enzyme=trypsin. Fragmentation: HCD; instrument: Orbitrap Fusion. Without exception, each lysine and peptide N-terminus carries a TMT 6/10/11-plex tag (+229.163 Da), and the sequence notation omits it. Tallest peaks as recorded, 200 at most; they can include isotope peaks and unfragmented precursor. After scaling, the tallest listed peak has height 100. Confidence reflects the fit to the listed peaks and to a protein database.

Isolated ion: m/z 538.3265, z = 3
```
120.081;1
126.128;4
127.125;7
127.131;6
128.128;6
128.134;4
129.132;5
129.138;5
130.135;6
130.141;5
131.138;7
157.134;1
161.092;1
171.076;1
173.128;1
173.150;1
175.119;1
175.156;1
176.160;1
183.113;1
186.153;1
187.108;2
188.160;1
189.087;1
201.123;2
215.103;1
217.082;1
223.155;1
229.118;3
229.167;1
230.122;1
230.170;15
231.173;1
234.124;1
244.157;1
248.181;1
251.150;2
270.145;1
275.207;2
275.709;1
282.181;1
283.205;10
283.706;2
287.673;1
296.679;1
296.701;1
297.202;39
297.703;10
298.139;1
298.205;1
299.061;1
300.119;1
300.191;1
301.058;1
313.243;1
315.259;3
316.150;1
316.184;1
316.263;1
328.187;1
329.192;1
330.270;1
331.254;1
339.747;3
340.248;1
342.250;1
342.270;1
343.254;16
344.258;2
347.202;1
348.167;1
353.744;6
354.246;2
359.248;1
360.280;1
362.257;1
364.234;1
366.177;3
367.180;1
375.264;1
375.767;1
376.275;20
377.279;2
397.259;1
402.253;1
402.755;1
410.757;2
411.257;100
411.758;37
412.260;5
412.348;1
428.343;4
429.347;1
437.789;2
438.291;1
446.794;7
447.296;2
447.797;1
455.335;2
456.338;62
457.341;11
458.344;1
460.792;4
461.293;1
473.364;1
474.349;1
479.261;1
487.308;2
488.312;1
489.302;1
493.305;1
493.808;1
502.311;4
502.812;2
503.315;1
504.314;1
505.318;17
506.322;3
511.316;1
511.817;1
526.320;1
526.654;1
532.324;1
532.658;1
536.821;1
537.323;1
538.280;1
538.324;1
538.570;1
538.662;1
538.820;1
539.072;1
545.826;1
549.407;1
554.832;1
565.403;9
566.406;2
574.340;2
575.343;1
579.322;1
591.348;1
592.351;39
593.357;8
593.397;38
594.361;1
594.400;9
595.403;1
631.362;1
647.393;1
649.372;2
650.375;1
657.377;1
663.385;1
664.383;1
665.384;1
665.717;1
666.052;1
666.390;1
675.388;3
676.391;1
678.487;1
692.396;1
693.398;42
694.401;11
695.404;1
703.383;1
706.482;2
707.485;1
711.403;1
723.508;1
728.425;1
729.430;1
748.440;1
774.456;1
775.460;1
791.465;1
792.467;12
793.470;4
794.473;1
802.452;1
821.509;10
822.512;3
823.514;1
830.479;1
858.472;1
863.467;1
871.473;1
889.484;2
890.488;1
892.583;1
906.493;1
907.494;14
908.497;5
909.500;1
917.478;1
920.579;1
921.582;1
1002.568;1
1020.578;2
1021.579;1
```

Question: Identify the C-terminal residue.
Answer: K = lysine.

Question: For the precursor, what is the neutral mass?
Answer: Result 1611.958 Da; calc: (m/z − 1.00728) × 3.

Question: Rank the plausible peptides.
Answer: LLHLDVTSEK
Match confidence: 99%
Other possibilities: n/a

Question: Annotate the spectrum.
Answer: 411.257 -> b5^2, 456.338 -> b2, 693.398 -> y4, 592.351 -> y3, 297.202 -> b3^2, 593.397 -> b3, 411.758 -> b5^2+i, 376.275 -> y1, 505.318 -> y2, 343.254 -> b1, 230.170 -> cleaved tag, 907.494 -> y6, 792.467 -> y5, 457.341 -> b2+i, 694.401 -> y4+i, 821.509 -> b5, 297.703 -> b3^2+i, 594.400 -> b3+i, 565.403 -> a3, 593.357 -> y3+i, 131.138 -> reporter ion, 127.125 -> reporter ion, 353.744 -> b4^2, 128.128 -> reporter ion, 130.135 -> reporter ion, 127.131 -> reporter ion, 130.141 -> reporter ion, 908.497 -> y6+i, 129.132 -> reporter ion, 129.138 -> reporter ion, 412.260 -> b5^2+2i, 428.343 -> a2, 793.470 -> y5+i, 126.128 -> reporter ion, 128.134 -> reporter ion, 502.311 -> b7-18^2, 460.792 -> b6^2, 822.512 -> b5+i, 229.118 -> LD internal, 315.259 -> a1, 675.388 -> y4-18, 506.322 -> y2+i, 366.177 -> HLD internal, 487.308 -> y2-18, 187.108 -> DV-28 internal, 706.482 -> b4, 377.279 -> y1+i, 574.340 -> y3-18, 1020.578 -> y7, 354.246 -> b4^2+i, 566.406 -> a3+i, 344.258 -> b1+i, 251.150 -> LH internal, 201.123 -> VT internal, 889.484 -> y6-18, 502.812 -> b7-18^2+i, 189.087 -> TS internal, 461.293 -> b6^2+i, 774.456 -> y5-18, 695.404 -> y4+2i, 231.173 -> cleaved tag+i, 223.155 -> LH-28 internal, 402.253 -> b5-18^2, 161.092 -> TS-28 internal, 594.361 -> y3+2i, 511.316 -> b7^2, 488.312 -> y2-18+i, 1021.579 -> y7+i, 479.261 -> LHLD internal, 298.205 -> b3^2+2i, 215.103 -> DV internal, 595.403 -> b3+2i, 171.076 -> TS-18 internal, 458.344 -> b2+2i, 920.579 -> b6, 676.391 -> y4-18+i, 909.500 -> y6+2i, 316.150 -> DVT internal, 707.485 -> b4+i, 429.347 -> a2+i, 298.139 -> DVT-18 internal, 173.128 -> VT-28 internal, 183.113 -> VT-18 internal, 794.473 -> y5+2i, 890.488 -> y6-18+i, 217.082 -> SE internal, 678.487 -> a4, 532.324 -> p-18^3, 892.583 -> a6, 244.157 -> y2-18^2, 775.460 -> y5-18+i, 575.343 -> y3-18+i, 823.514 -> b5+2i, 359.248 -> y1-17, 511.817 -> b7^2+i, 532.658 -> p-18^3+i, 364.234 -> LHL internal, 328.187 -> LDV internal, 367.180 -> HLD internal+i, 579.322 -> y8^2, 921.582 -> b6+i, 296.679 -> y3^2, 554.832 -> b8^2, 538.324 -> p^3, 316.263 -> a1+i, 545.826 -> b8-18^2, 287.673 -> y3-18^2, 230.122 -> LD internal+i, 1002.568 -> y7-18, 402.755 -> b5-18^2+i, 347.202 -> y4^2, 538.662 -> p^3+i, 503.315 -> b7-18^2+2i

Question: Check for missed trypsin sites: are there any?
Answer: No.